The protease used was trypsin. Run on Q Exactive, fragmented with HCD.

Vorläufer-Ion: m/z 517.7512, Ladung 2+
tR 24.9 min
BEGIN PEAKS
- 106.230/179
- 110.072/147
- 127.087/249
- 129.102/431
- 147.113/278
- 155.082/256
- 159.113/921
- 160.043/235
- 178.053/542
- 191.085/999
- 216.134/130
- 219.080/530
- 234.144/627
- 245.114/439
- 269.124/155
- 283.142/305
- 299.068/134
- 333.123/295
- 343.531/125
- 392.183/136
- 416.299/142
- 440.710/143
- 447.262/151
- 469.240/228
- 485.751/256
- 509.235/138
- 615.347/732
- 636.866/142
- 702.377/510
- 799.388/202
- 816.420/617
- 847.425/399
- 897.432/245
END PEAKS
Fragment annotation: y1 at 147.113, y2 at 234.144, y4 at 447.262, y6 at 615.347, y7 at 702.377, y8 at 816.420, b2 at 219.080, b3 at 333.123, y1-H2O at 129.102, y2-H2O at 216.134, y8-NH3 at 799.388, b2-CH4SO at 155.082, b3-CH4SO at 269.124, a2 at 191.085, parent-CH4SO++ at 485.751, parent-NH3++ at 509.235, PAN internal at 283.142, PANVS internal at 469.240
Rank 1: M(ox)ANSPANVSK (prob. 99%)
PTMs: oxidation on M1 | Chemical formula: C41H71N13O16S | Theoretical neutral mass: 1033.4862 Da | Explained intensity: 62% | Bonds covered: 6 of 9 | Neutral mass: 1033.488 Da